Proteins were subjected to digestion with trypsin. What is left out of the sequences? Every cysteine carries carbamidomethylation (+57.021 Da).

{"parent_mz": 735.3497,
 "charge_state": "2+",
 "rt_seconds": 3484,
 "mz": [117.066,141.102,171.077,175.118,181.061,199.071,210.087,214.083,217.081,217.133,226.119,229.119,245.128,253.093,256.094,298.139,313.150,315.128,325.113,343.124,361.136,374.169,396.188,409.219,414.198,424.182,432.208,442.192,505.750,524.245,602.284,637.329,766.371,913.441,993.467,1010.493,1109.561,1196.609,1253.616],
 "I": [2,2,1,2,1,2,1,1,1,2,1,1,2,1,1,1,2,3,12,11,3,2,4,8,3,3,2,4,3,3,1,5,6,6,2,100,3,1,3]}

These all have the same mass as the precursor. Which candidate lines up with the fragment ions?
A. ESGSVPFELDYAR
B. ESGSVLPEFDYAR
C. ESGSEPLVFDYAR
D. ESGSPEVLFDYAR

The answer is A, ESGSVPFELDYAR. How many b and y ions match? 12 for A, 10 for B, 8 for C and 8 for D.

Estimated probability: 0.99
Ions assigned:
175.118,y1
199.071,b2-18
217.081,b2
217.133,PF-28 internal
229.119,LD internal
245.128,PF internal
256.094,b3-18
343.124,b4-18
361.136,b4
374.169,PFE internal
409.219,y3
442.192,b5-18
505.750,y8^2
524.245,y4
602.284,PFELD internal
637.329,y5
766.371,y6
913.441,y7
993.467,y8-17
1010.493,y8
1109.561,y9
1253.616,y11